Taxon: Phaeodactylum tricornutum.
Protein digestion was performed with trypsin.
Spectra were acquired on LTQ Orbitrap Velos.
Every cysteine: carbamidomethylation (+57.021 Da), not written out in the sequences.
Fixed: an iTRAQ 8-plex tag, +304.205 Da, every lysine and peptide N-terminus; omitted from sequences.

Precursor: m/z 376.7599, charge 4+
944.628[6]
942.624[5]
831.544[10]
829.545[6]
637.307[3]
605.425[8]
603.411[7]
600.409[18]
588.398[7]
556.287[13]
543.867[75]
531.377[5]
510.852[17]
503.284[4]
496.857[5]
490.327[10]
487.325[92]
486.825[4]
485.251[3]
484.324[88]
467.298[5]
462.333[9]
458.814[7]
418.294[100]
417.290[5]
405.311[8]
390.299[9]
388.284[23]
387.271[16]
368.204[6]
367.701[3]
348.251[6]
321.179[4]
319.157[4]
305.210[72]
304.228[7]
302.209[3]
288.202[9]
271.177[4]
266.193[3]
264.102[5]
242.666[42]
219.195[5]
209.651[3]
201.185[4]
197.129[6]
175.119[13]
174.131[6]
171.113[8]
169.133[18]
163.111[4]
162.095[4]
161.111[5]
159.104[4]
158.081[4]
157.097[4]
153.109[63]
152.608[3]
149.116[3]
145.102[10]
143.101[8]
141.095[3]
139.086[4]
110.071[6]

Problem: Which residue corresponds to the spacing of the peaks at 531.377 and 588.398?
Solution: Peak-to-peak difference 57.021; matches glycine (G), residue mass 57.021.

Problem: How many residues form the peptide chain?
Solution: The peptide has 8 residues.

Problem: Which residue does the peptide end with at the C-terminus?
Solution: Arginine [R].

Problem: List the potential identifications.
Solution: LLGKPVIR
Confidence: 99%
Competing matches: -

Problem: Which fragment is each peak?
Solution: 169.133: PV-CO internal; 171.113: LG internal; 175.119: y1; 197.129: PV internal; 242.666: y4^2+; 271.177: y2-NH3; 288.202: y2; 305.210: tag ion; 387.271: y3; 390.299: a1; 418.294: b1; 458.814: y5^2+; 462.333: GK-CO internal; 467.298: y4-NH3; 484.324: y4; 487.325: y6^2+; 490.327: GK internal; 510.852: b4^2+; 531.377: b2; 543.867: y7^2+; 588.398: b3; 600.409: b6-NH3^2+; 603.411: LGK internal

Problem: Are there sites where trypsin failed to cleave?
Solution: No missed sites.